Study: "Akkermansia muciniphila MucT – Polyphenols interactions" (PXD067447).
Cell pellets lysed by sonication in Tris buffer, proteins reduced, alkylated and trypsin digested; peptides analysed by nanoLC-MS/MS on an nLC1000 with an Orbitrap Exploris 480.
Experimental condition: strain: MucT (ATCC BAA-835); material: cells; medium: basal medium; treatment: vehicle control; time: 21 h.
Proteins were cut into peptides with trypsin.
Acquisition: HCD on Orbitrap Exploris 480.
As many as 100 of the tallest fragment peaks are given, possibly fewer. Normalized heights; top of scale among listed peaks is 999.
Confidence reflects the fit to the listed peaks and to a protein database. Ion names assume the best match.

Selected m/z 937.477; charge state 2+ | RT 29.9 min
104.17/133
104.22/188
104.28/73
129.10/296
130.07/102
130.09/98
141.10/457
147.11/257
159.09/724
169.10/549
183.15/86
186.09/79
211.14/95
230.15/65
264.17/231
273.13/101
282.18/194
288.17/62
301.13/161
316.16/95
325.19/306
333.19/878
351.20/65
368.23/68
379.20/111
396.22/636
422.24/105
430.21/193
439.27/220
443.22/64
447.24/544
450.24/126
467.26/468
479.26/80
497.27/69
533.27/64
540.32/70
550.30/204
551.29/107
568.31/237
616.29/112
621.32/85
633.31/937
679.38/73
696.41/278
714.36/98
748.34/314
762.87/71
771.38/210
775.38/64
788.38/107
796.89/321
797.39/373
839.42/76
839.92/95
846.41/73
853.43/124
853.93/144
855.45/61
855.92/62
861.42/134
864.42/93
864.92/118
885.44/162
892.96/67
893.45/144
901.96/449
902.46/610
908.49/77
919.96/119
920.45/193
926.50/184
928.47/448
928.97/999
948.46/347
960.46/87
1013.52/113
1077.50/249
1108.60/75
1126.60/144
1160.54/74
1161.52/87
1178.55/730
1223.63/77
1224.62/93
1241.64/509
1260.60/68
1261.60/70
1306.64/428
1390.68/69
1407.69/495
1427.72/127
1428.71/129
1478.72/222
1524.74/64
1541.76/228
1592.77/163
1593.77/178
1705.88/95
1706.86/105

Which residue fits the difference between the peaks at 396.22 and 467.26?
The two peaks differ by 71.04; this matches alanine (A), residue mass 71.04.

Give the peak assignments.
m/z 147.11: y(1)
m/z 333.19: y(2)
m/z 447.24: y(3)
m/z 633.31: y(4)
m/z 748.34: y(5)
m/z 861.42: y(6)
m/z 948.46: y(7)
m/z 1077.50: y(8)
m/z 1178.55: y(9)
m/z 1306.64: y(10)
m/z 1407.69: y(11)
m/z 1478.72: y(12)
m/z 1592.77: y(13)
m/z 796.89: y(13)^2+
m/z 853.43: y(14)^2+
m/z 901.96: y(15)^2+
m/z 169.10: b(2)
m/z 282.18: b(3)
m/z 396.22: b(4)
m/z 467.26: b(5)
m/z 568.31: b(6)
m/z 696.41: b(7)
m/z 926.50: b(9)
m/z 1013.52: b(10)
m/z 1126.60: b(11)
m/z 1241.64: b(12)
m/z 621.32: b(12)^2+
m/z 1427.72: b(13)
m/z 714.36: b(13)^2+
m/z 1541.76: b(14)
m/z 771.38: b(14)^2+
m/z 864.42: b(15)^2+
m/z 129.10: y(1)-H2O
m/z 130.09: y(1)-NH3
m/z 316.16: y(2)-NH3
m/z 430.21: y(3)-NH3
m/z 616.29: y(4)-NH3
m/z 1160.54: y(9)-H2O
m/z 1161.52: y(9)-NH3
m/z 893.45: y(15)-NH3^2+
m/z 264.17: b(3)-H2O
m/z 379.20: b(4)-NH3
m/z 450.24: b(5)-NH3
m/z 550.30: b(6)-H2O
m/z 679.38: b(7)-NH3
m/z 908.49: b(9)-H2O
m/z 1108.60: b(11)-H2O
m/z 1223.63: b(12)-H2O
m/z 1224.62: b(12)-NH3
m/z 1524.74: b(14)-NH3
m/z 762.87: b(14)-NH3^2+
m/z 141.10: a(2)
m/z 439.27: a(5)
m/z 540.32: a(6)
m/z 928.47: prec-H2O^2+
m/z 928.97: prec-NH3^2+
m/z 183.15: int. PL-CO
m/z 186.09: int. NA
m/z 211.14: int. PL
m/z 230.15: int. TK
m/z 273.13: int. WN-CO
m/z 301.13: int. WN
m/z 325.19: int. PLN
m/z 497.27: int. PLNAT
m/z 159.09: Imm-W
m/z 797.39: y(13)^2+ iso1
m/z 853.93: y(14)^2+ iso1
m/z 864.92: b(15)^2+ iso1
m/z 902.46: y(15)^2+ iso1
m/z 1593.77: y(13) iso1

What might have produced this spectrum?
APLNATKTESLDWNWK
Conf.: near certain

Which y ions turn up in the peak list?
y1, y2, y3, y4, y5, y6, y7, y8, y9, y10, y11, y12, y13, y14 and y15.

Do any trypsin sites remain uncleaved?
The missed-cleavage count is 1, with no cut after K7.

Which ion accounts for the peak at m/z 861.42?
m/z 861.42 is due to y(6), that is, the last 6 residues (LDWNWK), charge 1+.